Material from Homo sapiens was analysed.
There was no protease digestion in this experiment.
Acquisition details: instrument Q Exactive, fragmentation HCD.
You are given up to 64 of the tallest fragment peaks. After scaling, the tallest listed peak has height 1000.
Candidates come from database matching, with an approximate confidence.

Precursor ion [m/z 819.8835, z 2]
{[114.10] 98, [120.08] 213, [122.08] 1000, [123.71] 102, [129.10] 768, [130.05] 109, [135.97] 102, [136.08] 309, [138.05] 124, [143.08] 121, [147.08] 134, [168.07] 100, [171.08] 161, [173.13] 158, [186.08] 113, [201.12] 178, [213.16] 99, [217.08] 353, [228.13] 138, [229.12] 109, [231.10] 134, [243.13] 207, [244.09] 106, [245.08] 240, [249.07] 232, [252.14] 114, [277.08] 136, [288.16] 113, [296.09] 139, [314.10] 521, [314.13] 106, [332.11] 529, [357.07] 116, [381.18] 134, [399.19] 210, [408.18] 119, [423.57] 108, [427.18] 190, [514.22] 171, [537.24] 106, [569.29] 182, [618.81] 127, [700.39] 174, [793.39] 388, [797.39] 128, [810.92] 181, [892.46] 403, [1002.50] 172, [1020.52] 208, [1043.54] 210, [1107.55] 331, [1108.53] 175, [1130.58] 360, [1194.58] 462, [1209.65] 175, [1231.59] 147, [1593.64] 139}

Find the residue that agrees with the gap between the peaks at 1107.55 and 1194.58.
gap=87.03; residue=serine (S); residue mass=87.03

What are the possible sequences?
EDSLSSQVRTQM[Oxidation]EL
Match confidence: secure

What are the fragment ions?
y3 (408.18) | y6 (793.39) | y7 (892.46) | y8 (1020.52) | y9 (1107.55) | y10 (1194.58) | b2 (245.08) | b3 (332.11) | b9 (1002.50) | b11 (1231.59) | y2-H2O (243.13) | y10-CH4SO (1130.58) | b3-H2O (314.10) | b4-H2O (427.18) | b5-H2O (514.22) | a2 (217.08) | int(SLS) (288.16)

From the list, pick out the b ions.
b2, b3, b9 and b11.

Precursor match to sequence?
The m/z should be 819.8856 in theory, so the error is -2.6 ppm.

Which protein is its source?
Integral membrane protein 2C (ITM2C, Q9NQX7), residues 101 to 114.

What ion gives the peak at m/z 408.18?
What appears at m/z 408.18 is y3, namely the last 3 residues (MEL), charge 1+.